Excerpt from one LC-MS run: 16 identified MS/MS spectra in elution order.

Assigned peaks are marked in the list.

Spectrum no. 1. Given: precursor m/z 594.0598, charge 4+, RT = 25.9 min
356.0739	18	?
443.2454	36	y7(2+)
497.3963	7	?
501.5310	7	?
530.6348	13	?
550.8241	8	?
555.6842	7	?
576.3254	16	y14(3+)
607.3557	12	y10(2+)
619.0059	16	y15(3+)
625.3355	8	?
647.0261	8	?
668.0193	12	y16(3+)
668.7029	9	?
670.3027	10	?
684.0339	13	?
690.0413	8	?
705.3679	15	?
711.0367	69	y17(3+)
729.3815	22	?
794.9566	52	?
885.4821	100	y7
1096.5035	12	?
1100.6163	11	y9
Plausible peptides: {"EIEM[+15.9949]QREDLLSKPENIREK": "90%"}

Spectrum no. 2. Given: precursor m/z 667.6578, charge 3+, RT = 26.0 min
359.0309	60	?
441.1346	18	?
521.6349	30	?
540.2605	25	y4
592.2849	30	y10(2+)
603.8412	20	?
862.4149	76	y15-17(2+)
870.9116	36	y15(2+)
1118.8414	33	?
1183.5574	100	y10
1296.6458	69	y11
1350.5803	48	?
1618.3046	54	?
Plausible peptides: {"IM[+15.9949]QSQTLSDANKQAYMR": "90%"}

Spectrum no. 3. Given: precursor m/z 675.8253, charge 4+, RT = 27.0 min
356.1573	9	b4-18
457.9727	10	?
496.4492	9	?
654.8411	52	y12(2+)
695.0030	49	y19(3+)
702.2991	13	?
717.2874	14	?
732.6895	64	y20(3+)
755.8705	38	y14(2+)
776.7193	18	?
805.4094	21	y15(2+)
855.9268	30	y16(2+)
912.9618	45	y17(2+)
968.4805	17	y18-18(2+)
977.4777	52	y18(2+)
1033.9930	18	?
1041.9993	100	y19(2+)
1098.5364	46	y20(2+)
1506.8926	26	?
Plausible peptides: {"NSTAMLEENTVSDKTSANGFQGSRR": "90%"}

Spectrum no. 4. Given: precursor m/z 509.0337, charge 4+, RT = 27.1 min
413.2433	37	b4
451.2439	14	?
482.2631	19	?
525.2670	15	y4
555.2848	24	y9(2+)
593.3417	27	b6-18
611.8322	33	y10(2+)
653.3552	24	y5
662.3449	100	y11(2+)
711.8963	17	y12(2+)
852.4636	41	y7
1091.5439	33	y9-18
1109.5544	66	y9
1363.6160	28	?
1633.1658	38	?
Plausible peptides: {"NGKIPTVTIEQAQKNYTK": "90%"}

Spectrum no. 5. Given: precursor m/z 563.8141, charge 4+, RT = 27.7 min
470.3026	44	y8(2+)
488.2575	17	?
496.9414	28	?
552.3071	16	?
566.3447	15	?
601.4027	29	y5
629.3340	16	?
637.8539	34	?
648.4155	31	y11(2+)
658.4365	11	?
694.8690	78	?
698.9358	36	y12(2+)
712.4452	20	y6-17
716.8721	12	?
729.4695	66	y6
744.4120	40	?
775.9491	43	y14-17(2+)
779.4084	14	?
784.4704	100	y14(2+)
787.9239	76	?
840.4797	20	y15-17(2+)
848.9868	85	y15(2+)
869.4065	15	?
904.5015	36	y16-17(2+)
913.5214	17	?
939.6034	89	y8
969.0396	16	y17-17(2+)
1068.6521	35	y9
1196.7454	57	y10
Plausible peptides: {"ANIEQEGNTVKEPIQNIKVK": "90%"}

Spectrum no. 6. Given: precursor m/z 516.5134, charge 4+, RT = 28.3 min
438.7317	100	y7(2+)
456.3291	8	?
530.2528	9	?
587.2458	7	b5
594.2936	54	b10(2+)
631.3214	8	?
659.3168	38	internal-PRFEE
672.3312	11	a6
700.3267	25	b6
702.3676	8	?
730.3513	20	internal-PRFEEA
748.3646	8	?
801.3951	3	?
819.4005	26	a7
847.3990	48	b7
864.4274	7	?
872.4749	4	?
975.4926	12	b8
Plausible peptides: {"EREDGLFKPDPRFEEAK": "90%"}

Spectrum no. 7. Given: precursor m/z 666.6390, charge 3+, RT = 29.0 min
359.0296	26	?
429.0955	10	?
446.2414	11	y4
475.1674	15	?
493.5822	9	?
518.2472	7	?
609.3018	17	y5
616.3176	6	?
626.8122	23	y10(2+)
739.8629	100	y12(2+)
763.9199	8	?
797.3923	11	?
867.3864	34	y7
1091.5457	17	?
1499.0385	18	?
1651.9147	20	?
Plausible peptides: {"[-17.0265]-QMYNPEKEKEEYEAAR": "90%"}

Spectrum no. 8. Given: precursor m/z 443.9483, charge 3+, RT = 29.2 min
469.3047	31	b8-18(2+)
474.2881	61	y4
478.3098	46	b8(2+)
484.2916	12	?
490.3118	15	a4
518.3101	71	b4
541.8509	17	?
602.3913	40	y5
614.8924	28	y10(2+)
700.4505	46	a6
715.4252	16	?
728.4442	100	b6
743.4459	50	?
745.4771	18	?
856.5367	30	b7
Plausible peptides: {"TFRIPLKVVEK": "99%"}

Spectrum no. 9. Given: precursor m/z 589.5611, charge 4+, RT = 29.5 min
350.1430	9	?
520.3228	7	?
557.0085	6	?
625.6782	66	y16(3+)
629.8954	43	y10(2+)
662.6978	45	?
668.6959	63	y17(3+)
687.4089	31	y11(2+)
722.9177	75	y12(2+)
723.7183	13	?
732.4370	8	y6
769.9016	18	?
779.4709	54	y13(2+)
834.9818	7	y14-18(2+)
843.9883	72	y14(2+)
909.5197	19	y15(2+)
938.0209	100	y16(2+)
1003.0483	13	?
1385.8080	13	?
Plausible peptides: {"STYEGMELADKNKRPFVLTR": "90%"}

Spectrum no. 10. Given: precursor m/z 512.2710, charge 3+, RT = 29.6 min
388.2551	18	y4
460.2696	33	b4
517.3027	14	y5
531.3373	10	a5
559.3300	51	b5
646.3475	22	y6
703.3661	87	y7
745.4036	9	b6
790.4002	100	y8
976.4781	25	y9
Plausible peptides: {"M[+15.9949]KAIVWSGEELGAK": "90%"}

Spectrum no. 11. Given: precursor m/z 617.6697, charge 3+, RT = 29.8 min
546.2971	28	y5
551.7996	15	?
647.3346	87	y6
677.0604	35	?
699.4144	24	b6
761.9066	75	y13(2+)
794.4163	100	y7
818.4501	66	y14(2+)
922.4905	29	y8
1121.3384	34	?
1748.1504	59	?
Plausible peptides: {"SQIKELETKFTAAEQK": "90%"}

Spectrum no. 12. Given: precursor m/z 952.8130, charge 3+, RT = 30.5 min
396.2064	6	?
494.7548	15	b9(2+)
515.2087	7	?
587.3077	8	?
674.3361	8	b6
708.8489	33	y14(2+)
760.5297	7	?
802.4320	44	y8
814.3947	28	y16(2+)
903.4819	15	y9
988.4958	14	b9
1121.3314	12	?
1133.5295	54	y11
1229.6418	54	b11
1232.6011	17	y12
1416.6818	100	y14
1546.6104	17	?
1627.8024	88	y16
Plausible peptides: {"SLSKEETVNLQPNPSVDDTPGESSVVK": "90%"}

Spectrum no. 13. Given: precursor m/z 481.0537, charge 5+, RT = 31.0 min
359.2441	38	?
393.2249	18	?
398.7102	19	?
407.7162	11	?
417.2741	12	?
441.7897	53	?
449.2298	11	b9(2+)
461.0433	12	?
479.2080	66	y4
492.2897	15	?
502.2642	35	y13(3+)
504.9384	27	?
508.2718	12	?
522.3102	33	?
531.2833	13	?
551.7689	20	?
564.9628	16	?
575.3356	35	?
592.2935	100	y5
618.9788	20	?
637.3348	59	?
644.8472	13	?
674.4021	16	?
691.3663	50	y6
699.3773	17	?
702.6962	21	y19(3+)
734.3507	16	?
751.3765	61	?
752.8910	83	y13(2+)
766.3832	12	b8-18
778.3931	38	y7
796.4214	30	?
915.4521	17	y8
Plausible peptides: {"TPPKDSTGIPHILEHSVLC[+57.0215]GSR": "90%"}

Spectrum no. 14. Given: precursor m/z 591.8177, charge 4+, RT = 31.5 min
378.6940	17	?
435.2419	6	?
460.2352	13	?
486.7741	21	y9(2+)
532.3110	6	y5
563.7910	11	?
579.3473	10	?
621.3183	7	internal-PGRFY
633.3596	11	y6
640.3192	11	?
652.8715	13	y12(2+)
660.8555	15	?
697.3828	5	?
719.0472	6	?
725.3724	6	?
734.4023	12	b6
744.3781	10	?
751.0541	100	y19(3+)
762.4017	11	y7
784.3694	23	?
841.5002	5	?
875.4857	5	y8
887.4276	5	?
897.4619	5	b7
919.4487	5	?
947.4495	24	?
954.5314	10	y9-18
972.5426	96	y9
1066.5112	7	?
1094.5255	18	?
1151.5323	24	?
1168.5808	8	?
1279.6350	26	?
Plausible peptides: {"IPGRFYYYFGKPIETAGKEK": "90%"}

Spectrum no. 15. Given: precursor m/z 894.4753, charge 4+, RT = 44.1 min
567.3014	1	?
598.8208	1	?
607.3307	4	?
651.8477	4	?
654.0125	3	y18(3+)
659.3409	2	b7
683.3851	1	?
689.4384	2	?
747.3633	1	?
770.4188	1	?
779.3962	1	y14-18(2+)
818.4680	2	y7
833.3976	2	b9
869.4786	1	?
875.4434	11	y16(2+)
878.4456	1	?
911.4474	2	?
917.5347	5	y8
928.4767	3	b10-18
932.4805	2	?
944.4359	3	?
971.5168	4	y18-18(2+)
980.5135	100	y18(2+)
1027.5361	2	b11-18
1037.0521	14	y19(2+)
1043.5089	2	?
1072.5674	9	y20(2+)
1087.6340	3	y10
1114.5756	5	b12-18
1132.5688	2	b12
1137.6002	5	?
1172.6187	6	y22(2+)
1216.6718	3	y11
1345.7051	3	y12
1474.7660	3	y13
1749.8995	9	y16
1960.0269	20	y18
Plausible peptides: {"SASVSNLSSIVSVAEAIPISSTEEEAVVEKEITAK": "90%"}

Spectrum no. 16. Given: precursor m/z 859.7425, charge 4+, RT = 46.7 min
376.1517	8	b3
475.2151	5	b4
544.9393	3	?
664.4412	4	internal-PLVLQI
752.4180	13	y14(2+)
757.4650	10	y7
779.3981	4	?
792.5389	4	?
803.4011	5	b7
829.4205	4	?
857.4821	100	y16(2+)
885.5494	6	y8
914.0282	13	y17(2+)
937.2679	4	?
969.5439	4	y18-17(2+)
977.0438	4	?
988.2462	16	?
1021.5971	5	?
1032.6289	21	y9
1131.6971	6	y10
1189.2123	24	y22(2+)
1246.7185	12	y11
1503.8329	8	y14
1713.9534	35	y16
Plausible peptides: {"DM[+15.9949]IVTNLGAKPLVLQIPIGAEDVFKGVVDLVR": "90%"}

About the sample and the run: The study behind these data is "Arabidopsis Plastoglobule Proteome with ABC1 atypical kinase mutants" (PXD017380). The sample under study is from Arabidopsis thaliana. The study asks how loss of ABC1 atypical kinases changes the protein composition of chloroplast plastoglobules and thylakoids in Arabidopsis. Wild type and null mutants abc1k1, abc1k3 and abc1k6 were grown on soil, and plastoglobule and thylakoid proteins were separated on two gels (biological replicates). Each lane was cut into gel slices and analysed by label-free LC-MS/MS. Peptides were produced with trypsin as the protease. The instrument used was Q Exactive.